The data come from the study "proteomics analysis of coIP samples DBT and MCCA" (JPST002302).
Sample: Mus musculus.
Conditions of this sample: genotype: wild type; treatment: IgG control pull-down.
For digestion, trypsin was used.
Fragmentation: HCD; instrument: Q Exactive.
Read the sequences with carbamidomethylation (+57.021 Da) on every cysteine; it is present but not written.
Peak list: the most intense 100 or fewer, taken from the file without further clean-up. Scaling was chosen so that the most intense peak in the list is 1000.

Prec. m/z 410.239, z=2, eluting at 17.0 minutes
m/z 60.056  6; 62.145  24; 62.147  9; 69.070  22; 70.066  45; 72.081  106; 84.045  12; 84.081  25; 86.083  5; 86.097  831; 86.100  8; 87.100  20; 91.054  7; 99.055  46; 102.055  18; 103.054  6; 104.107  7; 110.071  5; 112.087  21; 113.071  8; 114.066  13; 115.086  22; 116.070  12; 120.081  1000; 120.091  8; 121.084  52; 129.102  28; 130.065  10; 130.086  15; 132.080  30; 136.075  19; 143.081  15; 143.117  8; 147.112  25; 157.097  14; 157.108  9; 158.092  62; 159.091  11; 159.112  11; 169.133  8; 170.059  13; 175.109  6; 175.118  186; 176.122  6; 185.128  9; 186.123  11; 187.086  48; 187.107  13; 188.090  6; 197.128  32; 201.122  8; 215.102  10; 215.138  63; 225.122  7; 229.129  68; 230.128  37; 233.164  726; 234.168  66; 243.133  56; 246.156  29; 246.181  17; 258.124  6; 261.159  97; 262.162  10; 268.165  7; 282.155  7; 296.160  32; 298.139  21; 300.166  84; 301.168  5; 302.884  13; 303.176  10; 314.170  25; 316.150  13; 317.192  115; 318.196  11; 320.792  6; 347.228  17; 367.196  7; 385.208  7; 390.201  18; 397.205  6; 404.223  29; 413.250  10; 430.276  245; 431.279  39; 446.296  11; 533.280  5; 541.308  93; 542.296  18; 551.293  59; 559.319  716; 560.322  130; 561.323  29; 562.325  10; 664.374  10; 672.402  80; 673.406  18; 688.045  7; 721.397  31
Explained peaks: y1 +R (175.118); y2 +A (246.156); y3 +A (317.192); y4 +I (430.276); y5 +E (559.319); y6 +I (672.402); b2 +FI (261.159); b3 +E (390.201); y1-H2O (157.108); y1-NH3 (158.092); y2-NH3 (229.129); y3-NH3 (300.166); y4-NH3 (413.250); y5-H2O (541.308); y5-NH3 (542.296); a2 (233.164); int AA-CO (115.086); int AA (143.081); int IA (185.128); int IE-CO (215.138); int IE-H2O (225.122); int IE (243.133); int EIA-H2O (296.160); int EIA (314.170); int EIAA (385.208); imm. E-H2O (84.045); imm. L/I (86.097); imm. E (102.055); imm. R-NH3 (112.087); imm. F (120.081); imm. L/I iso1 (87.100); imm. F iso1 (121.084); y1 iso1 (176.122); a2 iso1 (234.168); b2 iso1 (262.162); y3-NH3 iso1 (301.168); y3 iso1 (318.196); y4 iso1 (431.279); y5 iso1 (560.322); y5 iso2 (561.323); y5 iso3 (562.325); y6 iso1 (673.406)
Rank 1: FIEIAAR
ID confidence: 99%
Also possible: nothing close
Molecular formula: C38H62N10O10
Intensity explained: 83%
Backbone bonds with an ion: 6 of 6
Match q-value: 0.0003
Measured neutral mass: 818.463 Da